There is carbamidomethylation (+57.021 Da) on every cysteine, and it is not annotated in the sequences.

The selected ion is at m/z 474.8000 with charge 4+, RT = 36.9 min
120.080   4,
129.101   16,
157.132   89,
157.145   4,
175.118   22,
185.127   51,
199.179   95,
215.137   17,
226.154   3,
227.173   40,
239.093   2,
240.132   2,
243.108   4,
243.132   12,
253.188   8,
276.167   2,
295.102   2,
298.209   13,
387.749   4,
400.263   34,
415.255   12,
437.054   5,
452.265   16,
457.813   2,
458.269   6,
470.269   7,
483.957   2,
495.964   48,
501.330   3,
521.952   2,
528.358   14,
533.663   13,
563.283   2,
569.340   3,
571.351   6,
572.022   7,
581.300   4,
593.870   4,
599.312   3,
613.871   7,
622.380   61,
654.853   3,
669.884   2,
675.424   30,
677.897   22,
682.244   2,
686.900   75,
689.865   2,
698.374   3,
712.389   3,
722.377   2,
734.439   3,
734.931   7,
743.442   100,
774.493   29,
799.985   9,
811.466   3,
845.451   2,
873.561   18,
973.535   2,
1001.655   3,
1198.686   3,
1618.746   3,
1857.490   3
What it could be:
#1 ALLILEGGQKVVFKPKR (prob. 90%)
Modified residues: none | Mass error: -0.6 ppm | Explained intensity: 88% | Protein: Glycosaminoglycan xylosylkinase (FAM20B, O75063) | Residues: 110-126 | Taxon: Homo sapiens | Observed mass: 1895.171 Da
Peak annotations:
y1 +R	175.118
y3 +PK	400.263
y4 +K	528.358
y5 +F	675.424
y6 +V	774.493
y6++	387.749
y7 +V	873.561
y8 +K	1001.655
y8++	501.330
y10++ +GQ	593.870
y11++ +G	622.380
y11+++	415.255
y12++ +E	686.900
y12+++	458.269
y13++ +L	743.442
y13+++	495.964
y14++ +I	799.985
y14+++	533.663
y15+++ +L	571.351
b2 +AL	185.127
b3 +L	298.209
y11-NH3++	613.871
y12-H2O++	677.897
y13-H2O++	734.439
y13-NH3++	734.931
a2	157.132
int(LL-CO)	199.179
int(LE-CO)	215.137
int(KP)	226.154
int(LL)	227.173
int(GGQ)	243.108
int(LE)	243.132
int(FK)	276.167
imm(F)	120.080

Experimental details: The material is from Homo sapiens. The proteins were cleaved with trypsin. The technique used to fragment the peptides was HCD.